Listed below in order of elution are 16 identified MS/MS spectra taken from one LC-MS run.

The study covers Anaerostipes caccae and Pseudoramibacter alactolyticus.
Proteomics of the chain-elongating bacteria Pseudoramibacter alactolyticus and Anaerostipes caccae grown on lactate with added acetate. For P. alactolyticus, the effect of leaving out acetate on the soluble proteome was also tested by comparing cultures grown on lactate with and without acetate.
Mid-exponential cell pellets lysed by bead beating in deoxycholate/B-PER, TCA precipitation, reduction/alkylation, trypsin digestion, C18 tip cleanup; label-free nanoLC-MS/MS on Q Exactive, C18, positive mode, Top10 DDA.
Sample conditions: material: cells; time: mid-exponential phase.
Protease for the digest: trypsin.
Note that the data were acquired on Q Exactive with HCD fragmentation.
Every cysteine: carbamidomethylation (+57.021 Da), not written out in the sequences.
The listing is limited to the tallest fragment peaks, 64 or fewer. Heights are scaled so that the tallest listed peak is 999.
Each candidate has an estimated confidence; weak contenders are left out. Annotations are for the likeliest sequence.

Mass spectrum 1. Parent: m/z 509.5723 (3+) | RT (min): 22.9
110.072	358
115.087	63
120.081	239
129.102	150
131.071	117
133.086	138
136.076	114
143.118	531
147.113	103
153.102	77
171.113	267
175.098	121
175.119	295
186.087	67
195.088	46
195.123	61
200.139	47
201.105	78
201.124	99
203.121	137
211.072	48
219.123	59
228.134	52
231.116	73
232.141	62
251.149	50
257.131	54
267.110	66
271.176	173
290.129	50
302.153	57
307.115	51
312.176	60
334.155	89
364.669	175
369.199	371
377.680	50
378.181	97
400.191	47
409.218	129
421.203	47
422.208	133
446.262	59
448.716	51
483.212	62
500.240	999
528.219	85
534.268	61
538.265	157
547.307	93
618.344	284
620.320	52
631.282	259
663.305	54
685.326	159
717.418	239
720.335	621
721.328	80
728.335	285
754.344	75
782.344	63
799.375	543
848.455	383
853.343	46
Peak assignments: y(1) +R at 175.119 | y(2) +H at 312.176 | y(3) +G at 369.199 | y(4) +M at 500.240 | y(5) +M at 631.282 | y(6) +P at 728.335 | y(6)^2 at 364.669 | b(4) at 409.218 | b(5) +E at 538.265 | b(6) +F at 685.326 | b(7) +N at 799.375 | b(7)^2 at 400.191 | b(8)^2 +P at 448.716 | y(4)-NH3 at 483.212 | b(7)-NH3 at 782.344 | int GH at 195.088 | int SL at 201.124 | int LH at 251.149 | int HE at 267.110 | int HEFN at 528.219 | immonium H at 110.072 | immonium F at 120.081
Peptide candidates: {"ASLHEFNPMMGHR": "99%"}
Explained intensity: 47%
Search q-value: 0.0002

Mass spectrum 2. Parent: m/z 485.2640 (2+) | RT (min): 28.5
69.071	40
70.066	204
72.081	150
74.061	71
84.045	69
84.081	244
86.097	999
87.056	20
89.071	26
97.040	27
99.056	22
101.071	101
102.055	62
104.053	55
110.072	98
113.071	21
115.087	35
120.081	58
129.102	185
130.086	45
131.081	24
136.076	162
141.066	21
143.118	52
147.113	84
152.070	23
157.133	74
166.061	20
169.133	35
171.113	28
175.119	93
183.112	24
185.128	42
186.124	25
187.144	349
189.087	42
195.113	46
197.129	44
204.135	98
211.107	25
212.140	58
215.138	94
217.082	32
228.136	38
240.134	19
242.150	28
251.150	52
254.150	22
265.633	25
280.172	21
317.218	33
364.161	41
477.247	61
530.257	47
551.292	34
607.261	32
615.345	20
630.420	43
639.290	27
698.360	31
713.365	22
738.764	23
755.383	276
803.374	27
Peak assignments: y(1) +R at 175.119 | y(4) +YNV at 551.292 | y(5) +F at 698.360 | y(6) +G at 755.383 | b(2) +TL at 215.138 | b(2)-H2O at 197.129 | b(3)-H2O at 254.150 | a(1) at 74.061 | a(2) at 187.144 | int LG-CO at 143.118 | int LG at 171.113 | immonium V at 72.081 | immonium L/I at 86.097 | immonium N at 87.056 | immonium F at 120.081 | immonium Y at 136.076
Peptide candidates: {"TLGFYNVR": "90%"}
Explained intensity: 50%
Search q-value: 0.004

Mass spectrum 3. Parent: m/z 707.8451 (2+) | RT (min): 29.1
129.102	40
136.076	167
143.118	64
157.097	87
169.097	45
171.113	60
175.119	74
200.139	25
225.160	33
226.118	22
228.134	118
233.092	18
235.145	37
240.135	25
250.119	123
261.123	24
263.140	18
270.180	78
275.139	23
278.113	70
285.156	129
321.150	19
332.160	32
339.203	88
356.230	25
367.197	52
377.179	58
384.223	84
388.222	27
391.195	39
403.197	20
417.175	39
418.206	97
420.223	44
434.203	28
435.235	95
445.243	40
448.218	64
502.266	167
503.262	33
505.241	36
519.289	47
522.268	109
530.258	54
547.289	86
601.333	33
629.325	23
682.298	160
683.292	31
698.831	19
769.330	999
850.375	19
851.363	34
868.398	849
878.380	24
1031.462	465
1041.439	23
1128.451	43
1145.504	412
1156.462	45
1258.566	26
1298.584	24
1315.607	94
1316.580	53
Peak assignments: y(1) +R at 175.119 | y(3) +PY at 435.235 | y(4) +S at 522.268 | y(5) +C at 682.298 | y(6) +S at 769.330 | y(7) +V at 868.398 | y(8) +Y at 1031.462 | y(9) +N at 1145.504 | y(11) +GL at 1315.607 | b(2) +VG at 157.097 | b(3) +L at 270.180 | b(4) +N at 384.223 | b(5) +Y at 547.289 | y(3)-NH3 at 418.206 | y(4)-NH3 at 505.241 | y(7)-NH3 at 851.363 | y(11)-NH3 at 1298.584 | b(4)-NH3 at 367.197 | b(5)-NH3 at 530.258 | b(6)-NH3 at 629.325 | a(2) at 129.102 | a(4) at 356.230 | a(5) at 519.289 | p-H2O^2 at 698.831 | int GL-CO at 143.118 | int GL at 171.113 | int LN-CO at 200.139 | int LN at 228.134 | int YV-CO at 235.145 | int NY-CO at 250.119 | int PY at 261.123 | int YV at 263.140 | int NY at 278.113 | int GLN at 285.156 | int NYV at 377.179 | int LNY at 391.195 | int GLNY at 448.218 | immonium Y at 136.076
Peptide candidates: {"VGLNYVSCSPYR": "99%"}
Explained intensity: 83%
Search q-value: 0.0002

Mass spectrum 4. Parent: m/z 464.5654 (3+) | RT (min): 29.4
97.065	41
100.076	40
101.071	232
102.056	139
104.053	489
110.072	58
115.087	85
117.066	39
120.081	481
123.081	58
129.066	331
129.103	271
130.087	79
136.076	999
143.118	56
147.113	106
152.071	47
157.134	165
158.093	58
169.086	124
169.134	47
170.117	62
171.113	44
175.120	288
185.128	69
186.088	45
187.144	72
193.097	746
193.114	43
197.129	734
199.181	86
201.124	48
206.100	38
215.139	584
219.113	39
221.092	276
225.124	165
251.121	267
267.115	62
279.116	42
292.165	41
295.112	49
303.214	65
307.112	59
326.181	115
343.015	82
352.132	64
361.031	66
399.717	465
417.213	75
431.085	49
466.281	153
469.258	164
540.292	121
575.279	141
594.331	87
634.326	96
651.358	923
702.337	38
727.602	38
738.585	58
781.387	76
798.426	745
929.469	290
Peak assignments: y(1) +R at 175.120 | y(2) +K at 303.214 | y(3) +Y at 466.281 | y(4) +Q at 594.331 | y(5) +G at 651.358 | y(5)^2 at 326.181 | y(6) +F at 798.426 | y(6)^2 at 399.717 | y(7) +M at 929.469 | y(9)^2 +GY at 575.279 | y(1)-NH3 at 158.093 | y(5)-NH3 at 634.326 | b(2)-H2O at 225.124 | a(1) at 102.056 | a(2) at 215.139 | int IG-CO at 143.118 | int IG at 171.113 | int GQ at 186.088 | int GY-CO at 193.097 | int GY at 221.092 | int MF-CO at 251.121 | int YM-CO at 267.115 | int MF at 279.116 | int YK at 292.165 | int YM at 295.112 | int GYM at 352.132 | immonium Q at 101.071 | immonium M at 104.053 | immonium F at 120.081 | immonium Y at 136.076
Peptide candidates: {"EIGYMFGQYKR": "99%"}
Explained intensity: 70%
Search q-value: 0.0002

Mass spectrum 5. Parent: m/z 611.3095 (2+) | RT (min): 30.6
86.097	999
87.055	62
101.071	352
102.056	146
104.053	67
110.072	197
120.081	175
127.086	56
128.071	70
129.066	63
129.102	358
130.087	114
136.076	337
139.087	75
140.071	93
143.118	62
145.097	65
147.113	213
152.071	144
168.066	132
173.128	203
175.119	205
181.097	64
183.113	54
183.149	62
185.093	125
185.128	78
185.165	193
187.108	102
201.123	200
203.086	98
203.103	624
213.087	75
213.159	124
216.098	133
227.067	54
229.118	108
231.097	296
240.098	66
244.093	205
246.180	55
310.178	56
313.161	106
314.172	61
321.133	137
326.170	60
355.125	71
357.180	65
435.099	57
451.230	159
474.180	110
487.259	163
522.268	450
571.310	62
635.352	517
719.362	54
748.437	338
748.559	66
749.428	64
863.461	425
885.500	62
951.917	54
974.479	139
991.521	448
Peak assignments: y(1) +R at 175.119 | y(3) +FE at 451.230 | y(4) +A at 522.268 | y(5) +I at 635.352 | y(6) +I at 748.437 | y(7) +D at 863.461 | y(8) +Q at 991.521 | b(2) +TE at 231.097 | b(4) +QD at 474.180 | y(8)-H2O^2 at 487.259 | b(2)-H2O at 213.087 | a(2) at 203.103 | int IA at 185.128 | int DI-CO at 201.123 | int QD-CO at 216.098 | int DI at 229.118 | int QD at 244.093 | immonium L/I at 86.097 | immonium Q at 101.071 | immonium E at 102.056 | immonium F at 120.081
Peptide candidates: {"TEQDIIAFER": "99%"}
Explained intensity: 58%
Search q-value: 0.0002

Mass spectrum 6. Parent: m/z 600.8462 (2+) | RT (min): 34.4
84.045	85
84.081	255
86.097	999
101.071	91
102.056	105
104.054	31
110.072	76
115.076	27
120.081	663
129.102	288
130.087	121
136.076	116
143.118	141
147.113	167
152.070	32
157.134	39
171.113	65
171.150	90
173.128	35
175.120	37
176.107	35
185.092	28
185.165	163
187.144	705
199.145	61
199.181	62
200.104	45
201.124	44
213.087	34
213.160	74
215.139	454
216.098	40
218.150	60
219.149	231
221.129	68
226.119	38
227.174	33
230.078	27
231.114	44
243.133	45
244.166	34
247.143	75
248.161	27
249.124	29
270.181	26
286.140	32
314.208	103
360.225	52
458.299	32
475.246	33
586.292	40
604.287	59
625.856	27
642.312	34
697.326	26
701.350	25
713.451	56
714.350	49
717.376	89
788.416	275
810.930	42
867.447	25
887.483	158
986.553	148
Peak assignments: y(1) +K at 147.113 | y(3) +NV at 360.225 | y(4) +D at 475.246 | y(6) +IE at 717.376 | y(7) +A at 788.416 | y(8) +V at 887.483 | y(9) +V at 986.553 | b(2) +TI at 215.139 | b(3) +V at 314.208 | y(1)-H2O at 129.102 | y(1)-NH3 at 130.087 | a(2) at 187.144 | int VA-CO at 143.118 | int VA at 171.113 | int VV-CO at 171.150 | int IV-CO at 185.165 | int VV at 199.145 | int IV at 213.160 | int DN at 230.078 | int IE at 243.133 | int VVA at 270.181 | immonium E-H2O at 84.045 | immonium K-NH3 at 84.081 | immonium L/I at 86.097 | immonium E at 102.056
Peptide candidates: {"TIVVAIEDNVK": "99%"}
Explained intensity: 65%
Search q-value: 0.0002

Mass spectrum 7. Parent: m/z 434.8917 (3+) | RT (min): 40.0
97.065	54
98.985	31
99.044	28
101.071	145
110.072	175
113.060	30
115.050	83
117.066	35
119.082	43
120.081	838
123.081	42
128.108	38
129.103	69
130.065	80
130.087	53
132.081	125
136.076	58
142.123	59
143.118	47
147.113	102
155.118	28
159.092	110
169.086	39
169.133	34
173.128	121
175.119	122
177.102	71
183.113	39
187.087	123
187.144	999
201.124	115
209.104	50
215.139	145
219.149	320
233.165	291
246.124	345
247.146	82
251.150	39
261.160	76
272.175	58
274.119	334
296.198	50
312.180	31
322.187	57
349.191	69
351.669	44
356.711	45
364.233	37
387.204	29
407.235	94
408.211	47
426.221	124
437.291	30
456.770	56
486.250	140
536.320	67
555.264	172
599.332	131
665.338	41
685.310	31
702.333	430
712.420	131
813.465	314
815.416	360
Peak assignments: y(1) +R at 175.119 | y(2) +H at 312.180 | y(3) +N at 426.221 | y(4) +E at 555.264 | y(5) +F at 702.333 | y(5)^2 at 351.669 | y(6) +L at 815.416 | y(6)^2 at 408.211 | b(2) +TL at 215.139 | y(5)-NH3 at 685.310 | a(2) at 187.144 | int LS-CO at 173.128 | int LS-H2O at 183.113 | int LS at 201.124 | int LF-CO at 233.165 | int SW-CO at 246.124 | int LF at 261.160 | int SW at 274.119 | int LSW at 387.204 | immonium H at 110.072 | immonium F at 120.081 | immonium W at 159.092
Peptide candidates: {"TLSWLFENHR": "99%"}
Explained intensity: 61%
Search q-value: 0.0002

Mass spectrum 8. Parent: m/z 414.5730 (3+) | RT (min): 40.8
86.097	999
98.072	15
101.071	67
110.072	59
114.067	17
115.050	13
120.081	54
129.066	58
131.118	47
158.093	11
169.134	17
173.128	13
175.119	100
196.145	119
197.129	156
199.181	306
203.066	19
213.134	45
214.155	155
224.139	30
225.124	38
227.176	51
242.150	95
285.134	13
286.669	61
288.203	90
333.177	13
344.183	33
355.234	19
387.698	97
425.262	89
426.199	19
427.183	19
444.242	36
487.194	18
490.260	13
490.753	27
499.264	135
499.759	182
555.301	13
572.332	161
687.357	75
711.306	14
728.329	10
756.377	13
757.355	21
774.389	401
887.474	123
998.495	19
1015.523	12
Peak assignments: y(1) +R at 175.119 | y(2) +L at 288.203 | y(3) +H at 425.262 | y(3)^2 at 213.134 | y(4) +F at 572.332 | y(4)^2 at 286.669 | y(5) +D at 687.357 | y(5)^2 at 344.183 | y(6) +S at 774.389 | y(6)^2 at 387.698 | y(7) +I at 887.474 | y(7)^2 at 444.242 | b(2) +II at 227.176 | b(3) +Q at 355.234 | y(1)-NH3 at 158.093 | y(4)-NH3 at 555.301 | y(6)-H2O at 756.377 | y(8)-H2O^2 at 499.264 | y(8)-NH3^2 at 499.759 | a(2) at 199.181 | int SD at 203.066 | int IQ-CO at 214.155 | int IQ at 242.150 | int FH at 285.134 | int SDFH at 487.194 | immonium L/I at 86.097 | immonium Q at 101.071 | immonium H at 110.072 | immonium F at 120.081
Peptide candidates: {"IIQISDFHLR": "99%"}
Explained intensity: 84%
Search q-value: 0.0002

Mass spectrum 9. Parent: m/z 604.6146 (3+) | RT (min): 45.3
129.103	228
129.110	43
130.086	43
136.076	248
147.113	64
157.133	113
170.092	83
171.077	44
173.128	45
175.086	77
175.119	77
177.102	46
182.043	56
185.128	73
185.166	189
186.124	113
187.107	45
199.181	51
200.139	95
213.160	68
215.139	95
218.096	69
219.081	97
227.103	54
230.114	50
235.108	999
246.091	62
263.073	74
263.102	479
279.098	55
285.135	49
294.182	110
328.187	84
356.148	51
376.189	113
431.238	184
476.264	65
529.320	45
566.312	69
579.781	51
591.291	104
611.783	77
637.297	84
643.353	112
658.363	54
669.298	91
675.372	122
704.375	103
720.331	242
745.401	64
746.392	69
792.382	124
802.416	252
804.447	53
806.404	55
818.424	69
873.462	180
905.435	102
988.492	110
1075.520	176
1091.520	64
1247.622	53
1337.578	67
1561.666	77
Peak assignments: y(1) +K at 147.113 | y(2) +F at 294.182 | y(3) +H at 431.238 | y(5) +QV at 658.363 | y(6) +S at 745.401 | y(7) +G at 802.416 | y(8) +A at 873.462 | y(9) +D at 988.492 | y(10) +S at 1075.520 | y(11)^2 +M[+15.9949] at 611.783 | y(12) +D at 1337.578 | y(12)^2 at 669.298 | b(2) +DF at 263.102 | b(3) +L at 376.189 | y(1)-H2O at 129.103 | y(1)-NH3 at 130.086 | y(11)-CH4SO^2 at 579.781 | y(12)-CH4SO^2 at 637.297 | a(2) at 235.108 | int LV-CO at 185.166 | int LV at 213.160 | int HF at 285.135 | int LVD at 328.187
Peptide candidates: {"DFLVDM[+15.9949]SDAGSQVHFK": "99%"}
Explained intensity: 53%
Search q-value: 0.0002

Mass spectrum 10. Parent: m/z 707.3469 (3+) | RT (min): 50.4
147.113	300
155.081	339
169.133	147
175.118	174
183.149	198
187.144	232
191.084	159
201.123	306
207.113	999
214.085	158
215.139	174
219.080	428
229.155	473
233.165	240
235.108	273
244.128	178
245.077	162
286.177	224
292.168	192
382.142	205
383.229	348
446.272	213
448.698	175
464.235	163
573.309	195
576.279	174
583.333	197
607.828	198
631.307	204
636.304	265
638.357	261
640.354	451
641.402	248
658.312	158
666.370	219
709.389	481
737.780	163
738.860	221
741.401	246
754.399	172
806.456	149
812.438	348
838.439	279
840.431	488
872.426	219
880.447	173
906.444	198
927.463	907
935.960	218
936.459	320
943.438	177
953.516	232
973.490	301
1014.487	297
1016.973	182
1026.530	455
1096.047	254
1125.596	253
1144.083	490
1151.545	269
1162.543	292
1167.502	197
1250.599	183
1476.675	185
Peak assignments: y(1) +K at 147.113 | y(6) at 638.357 | y(7) +A at 709.389 | y(8) +M at 840.431 | y(9) +I at 953.516 | b(2) +YA at 235.108 | b(12) at 1167.502 | y(2)-NH3 at 229.155 | y(4)-NH3^2 at 201.123 | a(2) at 207.113
Peptide candidates: {"YASAEVM[+15.9949]AGAAEIMAYGTAVK": "90%"}
Explained intensity: 23%
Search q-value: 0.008

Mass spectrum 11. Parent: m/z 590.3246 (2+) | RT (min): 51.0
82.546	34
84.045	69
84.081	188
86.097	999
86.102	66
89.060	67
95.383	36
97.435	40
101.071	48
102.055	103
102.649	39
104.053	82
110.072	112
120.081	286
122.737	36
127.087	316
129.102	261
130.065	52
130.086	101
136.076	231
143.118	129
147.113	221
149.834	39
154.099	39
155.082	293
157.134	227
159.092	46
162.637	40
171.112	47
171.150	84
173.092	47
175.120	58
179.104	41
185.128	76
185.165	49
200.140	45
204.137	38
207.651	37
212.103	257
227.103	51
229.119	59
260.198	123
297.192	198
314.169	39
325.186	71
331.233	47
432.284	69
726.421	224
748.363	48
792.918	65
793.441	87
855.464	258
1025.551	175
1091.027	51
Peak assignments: y(1) +K at 147.113 | y(2) +L at 260.198 | y(3) +A at 331.233 | y(4) +T at 432.284 | y(6) +FF at 726.421 | y(7) +E at 855.464 | b(2) +GP at 155.082 | b(3) +G at 212.103 | b(4) +L at 325.186 | b(7) +EFF at 748.363 | y(1)-H2O at 129.102 | y(1)-NH3 at 130.086 | a(2) at 127.087 | a(4) at 297.192 | int GL-CO at 143.118 | int AL-CO at 157.134 | int GL at 171.112 | int TA at 173.092 | int AL at 185.128 | immonium E-H2O at 84.045 | immonium K-NH3 at 84.081 | immonium L/I at 86.097 | immonium E at 102.055 | immonium F at 120.081
Peptide candidates: {"GPGLEFFTALK": "99%"}
Explained intensity: 71%
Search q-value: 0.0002

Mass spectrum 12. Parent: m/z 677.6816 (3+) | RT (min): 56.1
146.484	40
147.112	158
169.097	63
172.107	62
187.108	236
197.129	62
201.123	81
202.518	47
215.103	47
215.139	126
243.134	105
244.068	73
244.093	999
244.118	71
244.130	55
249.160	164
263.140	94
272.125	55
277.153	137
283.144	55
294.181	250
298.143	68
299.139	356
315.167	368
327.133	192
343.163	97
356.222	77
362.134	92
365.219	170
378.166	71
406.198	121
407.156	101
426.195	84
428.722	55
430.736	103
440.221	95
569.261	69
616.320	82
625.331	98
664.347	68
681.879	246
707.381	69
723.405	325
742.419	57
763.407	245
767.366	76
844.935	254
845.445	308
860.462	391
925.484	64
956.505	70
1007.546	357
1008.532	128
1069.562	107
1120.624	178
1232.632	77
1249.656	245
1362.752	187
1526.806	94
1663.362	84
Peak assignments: y(1) +K at 147.112 | y(2) +F at 294.181 | y(3) +A at 365.219 | y(7) at 723.405 | y(8) +H at 860.462 | y(8)^2 at 430.736 | y(9) +F at 1007.546 | y(10) +L at 1120.624 | y(11) +E at 1249.656 | y(11)^2 at 625.331 | y(12) +L at 1362.752 | y(12)^2 at 681.879 | y(13)^2 +Y at 763.407 | y(14)^2 +Y at 844.935 | b(3) +AGD at 244.093 | b(4) +V at 343.163 | y(2)-NH3 at 277.153 | y(11)-NH3 at 1232.632 | y(11)-H2O^2 at 616.320 | a(4) at 315.167 | int DV-CO at 187.108 | int TI-H2O at 197.129 | int DV at 215.103 | int TI at 215.139 | int LE at 243.134 | int VY at 263.140 | int GDV at 272.125 | int YY-CO at 299.139 | int YY at 327.133 | int DVY at 378.166 | int YLE at 406.198 | int YYL at 440.221 | int YYLE at 569.261
Peptide candidates: {"AGDVYYLELFHGSTIAFK": "99%"}
Explained intensity: 74%
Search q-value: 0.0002

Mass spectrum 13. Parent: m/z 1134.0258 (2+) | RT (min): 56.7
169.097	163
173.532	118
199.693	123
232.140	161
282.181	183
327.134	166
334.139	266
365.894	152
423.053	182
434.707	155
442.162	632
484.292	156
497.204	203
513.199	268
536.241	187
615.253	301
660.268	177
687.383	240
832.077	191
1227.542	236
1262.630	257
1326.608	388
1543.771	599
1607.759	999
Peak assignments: y(10) at 1227.542 | y(11) +V at 1326.608 | b(2) +YY at 327.134 | b(3) +D at 442.162 | b(4) +A at 513.199 | b(5) +F at 660.268 | y(14)-CH4SO at 1543.771 | int PA at 169.097 | int PAI at 282.181 | int DAF at 334.139 | int YDAF at 497.204
Peptide candidates: {"YYDAFPAIVEDYM[+15.9949]NQVNAK": "90%"}
Explained intensity: 50%
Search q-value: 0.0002

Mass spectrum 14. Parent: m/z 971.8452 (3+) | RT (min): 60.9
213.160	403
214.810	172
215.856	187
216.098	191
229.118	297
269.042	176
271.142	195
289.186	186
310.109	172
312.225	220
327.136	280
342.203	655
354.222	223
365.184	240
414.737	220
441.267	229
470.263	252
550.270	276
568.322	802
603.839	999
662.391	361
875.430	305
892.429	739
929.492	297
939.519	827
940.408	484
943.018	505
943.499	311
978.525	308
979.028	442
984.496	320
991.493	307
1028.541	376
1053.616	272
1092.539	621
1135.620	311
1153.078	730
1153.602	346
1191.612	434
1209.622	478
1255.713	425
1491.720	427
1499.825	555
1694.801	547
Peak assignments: y(3) +AM[+15.9949]K at 365.184 | y(5) +NA at 550.270 | y(8) +DQV at 892.429 | y(9) +V at 991.493 | y(10) +T at 1092.539 | y(11) +V at 1191.612 | y(14) +DGQ at 1491.720 | b(10) at 939.519 | y(10)-CH4SO at 1028.541 | int AGS at 216.098
Peptide candidates: {"IPTPAGSTTILTAVVDGQVTVDQVNAAM[+15.9949]K": "90%"}
Explained intensity: 26%
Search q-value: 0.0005

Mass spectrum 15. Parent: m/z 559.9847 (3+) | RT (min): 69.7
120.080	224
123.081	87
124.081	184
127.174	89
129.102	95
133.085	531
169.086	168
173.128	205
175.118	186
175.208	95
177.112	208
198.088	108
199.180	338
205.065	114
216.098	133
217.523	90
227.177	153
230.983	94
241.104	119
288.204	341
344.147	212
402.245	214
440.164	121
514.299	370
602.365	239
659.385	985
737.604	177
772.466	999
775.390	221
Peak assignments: y(1) +R at 175.118 | y(3) +VQ at 402.245 | y(5) +SL at 602.365 | y(6) +G at 659.385 | y(7) +L at 772.466 | b(3) +GAS at 216.098 | b(3)-H2O at 198.088 | b(8)-H2O at 775.390 | int IL-CO at 199.180 | int GM[+15.9949] at 205.065 | int IL at 227.177 | immonium F at 120.080
Peptide candidates: {"GASILGM[+15.9949]FILGSLVQR": "90%"}
Explained intensity: 55%
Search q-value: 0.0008

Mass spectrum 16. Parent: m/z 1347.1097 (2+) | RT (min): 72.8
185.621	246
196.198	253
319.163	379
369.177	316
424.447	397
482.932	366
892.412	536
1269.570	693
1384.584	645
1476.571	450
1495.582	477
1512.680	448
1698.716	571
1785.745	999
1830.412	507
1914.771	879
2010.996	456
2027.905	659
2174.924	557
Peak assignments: y(8) at 892.412 | y(11) +TFE at 1269.570 | y(12) +D at 1384.584 | y(14) +WQ at 1698.716 | y(15) +S at 1785.745 | y(16) +E at 1914.771 | y(17) +L at 2027.905 | y(18) +F at 2174.924
Peptide candidates: {"VSFGQFLESWQDTFEGTSEDEVR": "90%"}
Explained intensity: 56%
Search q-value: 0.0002